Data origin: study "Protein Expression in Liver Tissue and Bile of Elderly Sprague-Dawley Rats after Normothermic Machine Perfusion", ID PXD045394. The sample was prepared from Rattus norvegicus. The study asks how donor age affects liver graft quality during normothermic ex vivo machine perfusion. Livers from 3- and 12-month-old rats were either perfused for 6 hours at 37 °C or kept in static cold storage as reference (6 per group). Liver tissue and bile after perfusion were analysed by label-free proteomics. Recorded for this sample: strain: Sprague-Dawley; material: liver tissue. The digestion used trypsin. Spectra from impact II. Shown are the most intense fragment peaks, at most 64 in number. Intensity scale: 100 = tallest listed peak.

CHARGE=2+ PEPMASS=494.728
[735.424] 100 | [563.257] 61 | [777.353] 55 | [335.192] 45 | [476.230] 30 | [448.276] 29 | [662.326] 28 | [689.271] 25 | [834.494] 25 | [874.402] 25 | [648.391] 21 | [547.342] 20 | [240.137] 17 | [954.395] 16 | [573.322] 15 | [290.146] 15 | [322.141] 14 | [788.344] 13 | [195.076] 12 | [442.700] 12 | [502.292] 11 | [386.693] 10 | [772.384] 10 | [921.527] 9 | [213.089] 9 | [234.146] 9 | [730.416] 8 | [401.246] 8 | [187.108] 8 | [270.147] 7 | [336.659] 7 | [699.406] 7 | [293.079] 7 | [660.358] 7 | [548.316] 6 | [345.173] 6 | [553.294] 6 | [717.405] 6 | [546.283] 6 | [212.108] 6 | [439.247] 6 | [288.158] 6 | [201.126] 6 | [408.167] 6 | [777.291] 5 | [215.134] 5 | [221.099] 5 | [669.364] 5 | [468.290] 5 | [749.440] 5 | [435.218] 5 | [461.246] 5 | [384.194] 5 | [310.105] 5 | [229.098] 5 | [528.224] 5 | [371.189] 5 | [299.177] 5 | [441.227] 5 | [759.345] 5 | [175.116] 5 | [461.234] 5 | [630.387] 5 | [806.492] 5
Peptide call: NPDVSWDR
How sure: confident, 99%
Mods: none; Theoretical neutral mass: 987.4410 Da; Intensity explained: 28%; Backbone bonds with an ion: 7 of 7; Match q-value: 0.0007; Observed mass: 987.441 Da; Specificity: one end was not made by the enzyme; Residues whose order the peaks leave open: none
Fragment assignments:
175.116: y1
195.076: b2-NH3
290.146: y2
310.105: b3-NH3
476.230: y3
563.257: y4
662.326: y5
759.345: y6-H2O
777.353: y6
874.402: y7